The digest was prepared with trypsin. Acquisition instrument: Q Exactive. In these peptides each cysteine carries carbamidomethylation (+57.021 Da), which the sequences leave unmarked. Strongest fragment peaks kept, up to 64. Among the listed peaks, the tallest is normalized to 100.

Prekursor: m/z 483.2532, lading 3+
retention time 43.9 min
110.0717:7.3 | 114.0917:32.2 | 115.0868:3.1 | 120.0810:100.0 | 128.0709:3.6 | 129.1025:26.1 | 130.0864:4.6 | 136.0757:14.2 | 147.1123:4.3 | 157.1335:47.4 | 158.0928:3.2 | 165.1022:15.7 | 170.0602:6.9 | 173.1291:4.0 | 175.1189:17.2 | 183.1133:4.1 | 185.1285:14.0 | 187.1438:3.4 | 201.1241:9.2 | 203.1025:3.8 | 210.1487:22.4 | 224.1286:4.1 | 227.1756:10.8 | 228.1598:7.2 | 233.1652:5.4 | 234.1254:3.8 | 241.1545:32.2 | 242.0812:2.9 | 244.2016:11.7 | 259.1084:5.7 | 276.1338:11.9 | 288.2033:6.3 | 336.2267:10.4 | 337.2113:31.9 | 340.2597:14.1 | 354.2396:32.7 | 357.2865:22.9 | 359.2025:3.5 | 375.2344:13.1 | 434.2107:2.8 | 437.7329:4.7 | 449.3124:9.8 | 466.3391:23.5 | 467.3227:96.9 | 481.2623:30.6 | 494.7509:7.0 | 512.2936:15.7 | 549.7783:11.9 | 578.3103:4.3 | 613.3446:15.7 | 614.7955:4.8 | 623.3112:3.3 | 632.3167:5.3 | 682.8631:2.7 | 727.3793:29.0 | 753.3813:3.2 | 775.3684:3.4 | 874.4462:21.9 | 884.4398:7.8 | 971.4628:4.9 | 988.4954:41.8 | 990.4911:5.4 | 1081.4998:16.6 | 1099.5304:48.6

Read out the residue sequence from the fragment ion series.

The neutral mass of the precursor (m/z 483.2532, 3+) is 1446.738 Da.

In the y series, reading runs from the C-terminus and begins at water plus a proton (19.018):
y1 175.1189: +156.1011 = R
y2 288.2033: +113.0844 = L/I
y3 375.2344: +87.0311 = S
y4 512.2936: +137.0592 = H
y5 613.3446: +101.0510 = T
y6 727.3793: +114.0347 = N
y7 874.4462: +147.0669 = F
y8 988.4954: +114.0492 = N
What is left from the last y ion to MH+: 459.25 = residues not identified by this step

Partial sequence: (459.25 Da)NFNTHSLR. L stands for leucine or isoleucine, which have the same mass.

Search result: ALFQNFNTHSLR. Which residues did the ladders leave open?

459.25: ALFQ, 459.248 by calculation
The whole peptide comes to 1446.737 Da, against 1446.738 measured.

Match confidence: high, 99%
Peak annotations:
175.1189: y1
288.2033: y2
375.2344: y3
512.2936: y4
613.3446: y5
727.3793: y6
874.4462: y7
437.7329: y7^2+
988.4954: y8
494.7509: y8^2+
632.3167: y10^2+
185.1285: b2
158.0928: y1-17
971.4628: y8-17
1099.5304: y9-17
549.7783: y9-18^2+
623.3112: y10-18^2+
157.1335: a2
173.1291: int SL-28
183.1133: int SL-18
201.1241: int SL
276.1338: int FQ
110.0717: imm H
120.0810: imm F